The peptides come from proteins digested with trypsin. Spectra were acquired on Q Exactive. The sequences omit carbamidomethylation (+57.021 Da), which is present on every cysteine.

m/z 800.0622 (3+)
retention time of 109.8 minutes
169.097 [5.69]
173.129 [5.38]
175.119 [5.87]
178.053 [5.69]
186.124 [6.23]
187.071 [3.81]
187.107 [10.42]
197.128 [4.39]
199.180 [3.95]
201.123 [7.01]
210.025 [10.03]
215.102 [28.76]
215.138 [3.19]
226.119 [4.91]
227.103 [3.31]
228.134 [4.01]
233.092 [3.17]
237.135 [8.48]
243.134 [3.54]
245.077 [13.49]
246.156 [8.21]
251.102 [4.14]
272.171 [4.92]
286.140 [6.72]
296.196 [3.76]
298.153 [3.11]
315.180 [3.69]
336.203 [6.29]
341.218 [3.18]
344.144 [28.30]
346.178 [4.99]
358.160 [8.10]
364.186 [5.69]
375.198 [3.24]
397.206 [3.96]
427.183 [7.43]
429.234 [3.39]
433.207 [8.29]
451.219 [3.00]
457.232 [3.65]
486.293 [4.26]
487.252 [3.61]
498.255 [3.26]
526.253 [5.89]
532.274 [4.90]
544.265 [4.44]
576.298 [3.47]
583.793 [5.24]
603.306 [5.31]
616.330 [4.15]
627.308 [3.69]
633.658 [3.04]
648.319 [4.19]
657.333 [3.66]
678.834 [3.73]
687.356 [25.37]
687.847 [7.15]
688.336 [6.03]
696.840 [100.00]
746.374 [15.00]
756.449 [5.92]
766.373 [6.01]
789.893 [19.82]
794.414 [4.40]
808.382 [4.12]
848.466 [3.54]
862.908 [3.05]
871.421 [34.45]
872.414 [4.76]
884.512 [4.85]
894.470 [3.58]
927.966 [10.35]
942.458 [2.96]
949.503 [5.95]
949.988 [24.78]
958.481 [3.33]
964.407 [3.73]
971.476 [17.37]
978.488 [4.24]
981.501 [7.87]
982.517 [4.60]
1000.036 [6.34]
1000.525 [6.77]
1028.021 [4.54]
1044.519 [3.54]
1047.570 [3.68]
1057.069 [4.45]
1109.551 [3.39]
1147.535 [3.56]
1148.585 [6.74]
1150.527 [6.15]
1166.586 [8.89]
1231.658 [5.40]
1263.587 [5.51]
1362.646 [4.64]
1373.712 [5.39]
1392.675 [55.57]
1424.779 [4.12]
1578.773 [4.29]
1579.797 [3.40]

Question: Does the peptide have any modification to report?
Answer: No, none to report.

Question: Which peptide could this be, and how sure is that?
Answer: VDELSLYSVPEGQSKYVEEAR (near certain)

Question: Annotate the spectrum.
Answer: 173.13 = int(LS-CO), 175.12 = y1, 187.07 = int(EG), 187.11 = a2, 197.13 = int(VP), 201.12 = int(LS), 215.10 = b2, 215.14 = int(EL-CO), 227.10 = int(PE), 233.09 = int(YS-H2O), 243.13 = int(EL), 245.08 = int(DE), 246.16 = y2, 251.10 = int(YS), 344.14 = b3, 346.18 = int(SLY-H2O), 358.16 = int(DEL), 364.19 = int(SLY), 375.20 = y3, 429.23 = a4, 451.22 = int(SLYS), 457.23 = b4, 526.25 = b5-H2O, 544.27 = b5, 583.79 = y10 2+, 603.31 = y5, 627.31 = int(PEGQSK), 648.32 = y11 2+, 688.34 = y12-NH3 2+, 696.84 = y12 2+, 746.37 = y13 2+, 766.37 = y6, 789.89 = y14 2+, 862.91 = y15-NH3 2+, 871.42 = y15 2+, 894.47 = y7, 927.97 = y16 2+, 971.48 = y17 2+, 981.50 = y8, 1028.02 = y18 2+, 1109.55 = y9, 1166.59 = y10, 1392.68 = y12, 1578.77 = y14
Another precursor seems to contribute: LLPQGLAVYASPENK/2 at m/z 800.44, with 487.25 = y4, 808.38 = y7, 978.49 = y9, 1373.71 = y13